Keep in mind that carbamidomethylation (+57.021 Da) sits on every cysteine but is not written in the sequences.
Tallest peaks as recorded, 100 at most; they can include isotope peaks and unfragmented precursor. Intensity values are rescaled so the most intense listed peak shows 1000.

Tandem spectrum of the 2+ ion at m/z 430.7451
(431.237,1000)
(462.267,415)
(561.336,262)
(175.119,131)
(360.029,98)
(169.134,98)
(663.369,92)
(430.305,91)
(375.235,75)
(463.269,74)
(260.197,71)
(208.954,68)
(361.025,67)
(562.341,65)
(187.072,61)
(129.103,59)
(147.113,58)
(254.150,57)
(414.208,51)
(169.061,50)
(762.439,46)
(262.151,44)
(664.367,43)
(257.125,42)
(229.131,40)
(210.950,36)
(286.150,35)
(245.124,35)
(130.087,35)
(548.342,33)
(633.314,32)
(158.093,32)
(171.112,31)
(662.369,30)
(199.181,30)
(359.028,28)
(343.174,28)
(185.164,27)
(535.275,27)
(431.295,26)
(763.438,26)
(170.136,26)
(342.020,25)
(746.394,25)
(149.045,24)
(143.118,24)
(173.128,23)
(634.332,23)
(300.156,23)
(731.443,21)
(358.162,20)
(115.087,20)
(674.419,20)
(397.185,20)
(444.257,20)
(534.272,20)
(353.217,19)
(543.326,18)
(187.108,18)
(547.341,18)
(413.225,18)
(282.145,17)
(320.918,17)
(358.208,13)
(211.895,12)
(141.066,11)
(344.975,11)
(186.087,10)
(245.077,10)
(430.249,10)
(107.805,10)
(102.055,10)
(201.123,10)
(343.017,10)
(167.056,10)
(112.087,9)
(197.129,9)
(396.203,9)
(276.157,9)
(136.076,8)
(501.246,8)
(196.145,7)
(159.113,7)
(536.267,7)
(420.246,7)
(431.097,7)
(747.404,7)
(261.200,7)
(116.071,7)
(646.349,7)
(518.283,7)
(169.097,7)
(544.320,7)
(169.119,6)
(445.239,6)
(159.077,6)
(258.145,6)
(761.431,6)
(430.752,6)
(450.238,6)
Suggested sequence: EGIVSLSR
Match probability: 99%
Precursor mass error: -0.8 ppm | Share of listed intensity explained: 35% | Bond coverage: 7 of 7 | Source protein: Transcriptional regulator, Crp family (CD630_06290, Q189H6) | Protein positions: 202-209 | Organism: Clostridioides difficile
Peak labels:
| m/z | ion |
|---|---|
| 102.055 | a_1 |
| 112.087 | R-NH3 immonium |
| 143.118 | int(GI-CO) |
| 158.093 | y_1-NH3 |
| 159.077 | a_2 |
| 159.113 | int(VS-CO) |
| 169.061 | b_2-H2O |
| 169.097 | int(VS-H2O) |
| 171.112 | int(GI) |
| 173.128 | int(SL-CO) |
| 175.119 | y_1 |
| 187.072 | b_2 |
| 187.108 | int(VS) |
| 201.123 | int(SL) |
| 245.124 | y_2-NH3 |
| 262.151 | y_2 |
| 282.145 | b_3-H2O |
| 300.156 | b_3 |
| 358.208 | y_3-NH3 |
| 375.235 | y_3 |
| 444.257 | y_4-H2O |
| 445.239 | y_4-NH3 |
| 462.267 | y_4 |
| 463.269 | y_4 isotope |
| 543.326 | y_5-H2O |
| 561.336 | y_5 |
| 562.341 | y_5 isotope |
| 674.419 | y_6 |
| 731.443 | y_7 |

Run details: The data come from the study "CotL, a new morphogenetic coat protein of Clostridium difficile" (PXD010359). The sample derives from Clostridioides difficile 630. The peptides result from digestion with trypsin. Instrument used: Q Exactive HF. Fragmentation used: HCD.